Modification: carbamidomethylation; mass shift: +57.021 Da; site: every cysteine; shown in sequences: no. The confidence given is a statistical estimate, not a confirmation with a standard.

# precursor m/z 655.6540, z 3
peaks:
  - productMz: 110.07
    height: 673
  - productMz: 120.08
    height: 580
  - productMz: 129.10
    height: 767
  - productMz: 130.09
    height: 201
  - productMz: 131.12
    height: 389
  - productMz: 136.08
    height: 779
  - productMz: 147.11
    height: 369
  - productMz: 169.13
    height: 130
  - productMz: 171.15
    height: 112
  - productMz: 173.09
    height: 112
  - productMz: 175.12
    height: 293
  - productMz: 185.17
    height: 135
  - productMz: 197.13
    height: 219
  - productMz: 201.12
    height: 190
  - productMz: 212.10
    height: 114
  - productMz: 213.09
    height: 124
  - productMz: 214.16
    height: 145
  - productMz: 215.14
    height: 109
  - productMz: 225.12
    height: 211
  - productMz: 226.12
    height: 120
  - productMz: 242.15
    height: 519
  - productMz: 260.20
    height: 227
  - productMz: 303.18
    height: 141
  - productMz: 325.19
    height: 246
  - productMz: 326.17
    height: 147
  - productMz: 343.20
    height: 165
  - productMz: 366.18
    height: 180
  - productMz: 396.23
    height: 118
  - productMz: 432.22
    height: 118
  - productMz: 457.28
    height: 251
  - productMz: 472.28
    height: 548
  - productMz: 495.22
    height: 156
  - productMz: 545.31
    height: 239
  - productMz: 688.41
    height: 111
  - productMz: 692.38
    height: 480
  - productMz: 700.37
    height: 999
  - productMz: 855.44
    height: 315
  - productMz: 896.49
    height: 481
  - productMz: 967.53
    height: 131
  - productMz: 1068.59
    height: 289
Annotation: y1 +R = 175.12; y3 +AG = 303.18; y4 +E = 432.22; y5 +L = 545.31; y6 +F = 692.38; y7 +Y = 855.44; b3 +DLH = 366.18; b4 +E = 495.22; a2 = 201.12; Imm-H = 110.07; Imm-F = 120.08; Imm-Y = 136.08
Call: DLHELGDSDKYFLEAGR, probability 0.90
PTMs: none
Chemical formula: C86H129N23O30
Theoretical neutral mass: 1963.9276 Da
Error: +6.4 ppm
Share of listed intensity explained: 36%
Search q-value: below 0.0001
From protein: Neural cell adhesion molecule L1 (L1CAM, G1TR57)
Species: Oryctolagus cuniculus
Neutral mass: 1963.940 Da
Order taken from the database: D1-H3, L5-K10, A15-G16
Looks chimeric with: LQTAPVPMPDLK [z=2] - y1 = 147.11; b2 = 242.15; y2 = 260.20; b3 = 343.20; y4 = 472.28; y6 = 700.37; y8 = 896.49; y9 = 967.53

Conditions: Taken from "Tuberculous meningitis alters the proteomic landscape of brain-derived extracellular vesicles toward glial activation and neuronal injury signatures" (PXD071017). The sample analysed here came from Oryctolagus cuniculus. The proteins were cleaved with trypsin. The mass spectrometer was Orbitrap Exploris 240.